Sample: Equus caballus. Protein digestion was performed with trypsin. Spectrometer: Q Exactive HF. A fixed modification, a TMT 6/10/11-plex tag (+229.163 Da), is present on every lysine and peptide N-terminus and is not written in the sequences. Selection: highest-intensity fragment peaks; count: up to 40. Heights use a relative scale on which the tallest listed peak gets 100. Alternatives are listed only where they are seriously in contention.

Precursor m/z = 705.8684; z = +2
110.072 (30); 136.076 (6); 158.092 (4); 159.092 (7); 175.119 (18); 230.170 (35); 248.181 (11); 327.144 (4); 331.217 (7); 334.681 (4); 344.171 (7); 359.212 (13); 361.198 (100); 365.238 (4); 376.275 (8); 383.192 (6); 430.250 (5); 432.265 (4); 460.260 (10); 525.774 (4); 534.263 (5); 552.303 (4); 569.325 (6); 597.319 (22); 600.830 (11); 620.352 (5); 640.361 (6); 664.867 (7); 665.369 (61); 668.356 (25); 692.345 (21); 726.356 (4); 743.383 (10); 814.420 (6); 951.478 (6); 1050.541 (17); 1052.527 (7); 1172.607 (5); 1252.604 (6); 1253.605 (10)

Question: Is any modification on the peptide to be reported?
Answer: No, none to report.

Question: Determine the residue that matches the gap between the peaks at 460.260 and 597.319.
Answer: Measured gap 137.059 versus residue mass 137.059: a match to histidine (H).

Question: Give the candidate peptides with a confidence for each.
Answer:
- ETHAPLGDWR (prob. 0.99)

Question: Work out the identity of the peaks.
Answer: immonium H at 110.07 | y1-17 at 158.09 | immonium W at 159.09 | y1 at 175.12 | cleaved tag at 230.17 | a1 at 331.22 | y2-17 at 344.17 | b1 at 359.21 | y2 at 361.20 | PLGD internal at 383.19 | a2 at 432.27 | b2 at 460.26 | b8^2 at 525.77 | a3 at 569.33 | b3 at 597.32 | a4 at 640.36 | b4 at 668.36 | y6-17 at 726.36 | y6 at 743.38 | y7 at 814.42 | y8 at 951.48 | b8 at 1050.54 | y9 at 1052.53

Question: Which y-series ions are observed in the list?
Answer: y1, y2, y6, y7, y8 and y9.